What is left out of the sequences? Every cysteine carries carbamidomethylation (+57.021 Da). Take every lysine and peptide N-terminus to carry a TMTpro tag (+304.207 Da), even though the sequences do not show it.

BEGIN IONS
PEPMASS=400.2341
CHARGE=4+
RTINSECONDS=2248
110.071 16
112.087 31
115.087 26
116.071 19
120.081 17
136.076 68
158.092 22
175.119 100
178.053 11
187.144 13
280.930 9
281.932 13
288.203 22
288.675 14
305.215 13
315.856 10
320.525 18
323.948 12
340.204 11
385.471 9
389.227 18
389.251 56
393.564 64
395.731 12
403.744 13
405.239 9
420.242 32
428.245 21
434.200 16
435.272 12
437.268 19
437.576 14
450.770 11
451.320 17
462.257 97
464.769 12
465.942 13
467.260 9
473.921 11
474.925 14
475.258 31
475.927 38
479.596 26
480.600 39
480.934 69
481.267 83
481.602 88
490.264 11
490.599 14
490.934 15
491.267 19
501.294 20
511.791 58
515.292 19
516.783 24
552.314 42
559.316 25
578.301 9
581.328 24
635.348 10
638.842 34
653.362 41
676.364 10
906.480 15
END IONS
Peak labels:
y1 175.119
y8^2 462.257
Y immonium 136.076
y10^3 393.564
y9^2 511.791
y3 389.251
y4 552.314
y5 653.362
b1 420.242
R-NH3 immonium 112.087
b2-NH3 559.316
y10-NH3^2 581.328
y2 288.203
y1-NH3 158.092
b7-NH3^2 515.292
y8-NH3 906.480
b2^2 288.675
b9^3 437.576
whole tag 305.215
b6-NH3^2 464.769
parent-H2O^4 395.731
b6^3 315.856
y5-H2O 635.348
y6^2 405.239
Hits:
- DRVGGRTYTIR	99%
Mods: only the fixed ones
Formula: C62[13C]7H117N21[15N]2O20
Calculated monoisotopic mass: 1596.9021 Da
Backbone bonds with an ion: 9 of 10
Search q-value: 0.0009
Taxon: Mus musculus
Measured neutral mass: 1596.907 Da
Order not shown by the fragments: none

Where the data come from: The study covers Acyrthosiphon pisum and Mus musculus. Recorded for this sample: material: tissue membrane protein fraction (pooled TMT mix of six tissues); tmt channels: kidney, heart, brain, liver, brown adipose tissue, white adipose tissue (2 replicates each), tissue mixture; extract: SDC-ACE enriched de-palmitoylated peptides; method: TMTpro labelling, high pH RP fractionation, Orbitrap Exploris 480, HCD; fraction: high pH fraction 05. Proteins were digested with trypsin. Fragmented by HCD.